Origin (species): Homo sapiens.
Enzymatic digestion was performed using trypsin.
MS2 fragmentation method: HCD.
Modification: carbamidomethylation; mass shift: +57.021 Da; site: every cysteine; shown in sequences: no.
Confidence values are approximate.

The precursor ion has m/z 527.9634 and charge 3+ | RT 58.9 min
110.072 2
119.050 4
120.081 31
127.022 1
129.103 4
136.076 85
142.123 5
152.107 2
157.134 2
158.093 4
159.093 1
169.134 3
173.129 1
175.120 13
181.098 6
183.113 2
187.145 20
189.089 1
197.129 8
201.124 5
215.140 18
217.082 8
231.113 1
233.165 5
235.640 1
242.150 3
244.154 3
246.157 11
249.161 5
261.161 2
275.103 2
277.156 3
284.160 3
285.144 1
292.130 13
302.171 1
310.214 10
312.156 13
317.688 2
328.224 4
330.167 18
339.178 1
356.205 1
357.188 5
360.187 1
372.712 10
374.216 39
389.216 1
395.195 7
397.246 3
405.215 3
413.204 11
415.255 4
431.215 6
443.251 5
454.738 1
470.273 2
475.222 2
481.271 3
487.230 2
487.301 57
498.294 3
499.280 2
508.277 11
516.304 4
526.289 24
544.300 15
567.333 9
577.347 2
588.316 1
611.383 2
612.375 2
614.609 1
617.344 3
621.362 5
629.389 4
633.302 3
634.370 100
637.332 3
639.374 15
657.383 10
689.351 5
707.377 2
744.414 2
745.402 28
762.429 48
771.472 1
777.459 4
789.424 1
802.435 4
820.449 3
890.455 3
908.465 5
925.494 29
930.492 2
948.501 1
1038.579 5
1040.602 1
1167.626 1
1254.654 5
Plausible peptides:
  LTLSEIYQFLQAR (90%)
PTMs: none | Molecular formula: C73H116N18O21 | Error: +7.7 ppm | Residues whose order the peaks leave open: L1-T2
Ion assignments:
imm F	120.081
imm Y	136.076
y(1)-NH3	158.093
internal LS-CO	173.129
y(1)	175.120
internal LS-H2O	183.113
a(2)	187.145
internal SE-CO	189.089
b(2)-H2O	197.129
internal LS	201.124
b(2)	215.140
internal SE	217.082
internal FL-CO	233.165
y(4)-NH3++	235.640
internal LQ	242.150
y(4)++	244.154
y(2)	246.157
internal IY-CO	249.161
internal FL	261.161
internal IY	277.156
internal TLS-H2O	284.160
internal YQ	292.130
internal TLS	302.171
b(3)-H2O	310.214
internal LSE-H2O	312.156
y(5)++	317.688
b(3)	328.224
internal LSE	330.167
y(3)-H2O	356.205
y(3)-NH3	357.188
y(3)	374.216
b(4)-H2O	397.246
internal IYQ	405.215
b(4)	415.255
internal TLSE	431.215
internal LSEI	443.251
y(7)-NH3++	454.738
y(4)-NH3	470.273
y(4)	487.301
a(5)	516.304
b(5)-H2O	526.289
b(5)	544.300
y(5)-NH3	617.344
a(6)	629.389
y(5)	634.370
b(6)-H2O	639.374
b(6)	657.383
y(6)-NH3	745.402
y(6)	762.429
b(7)-H2O	802.435
b(7)	820.449
y(7)-NH3	908.465
y(7)	925.494
b(8)-H2O	930.492
b(8)	948.501
y(8)	1038.579
y(9)	1167.626
y(10)	1254.654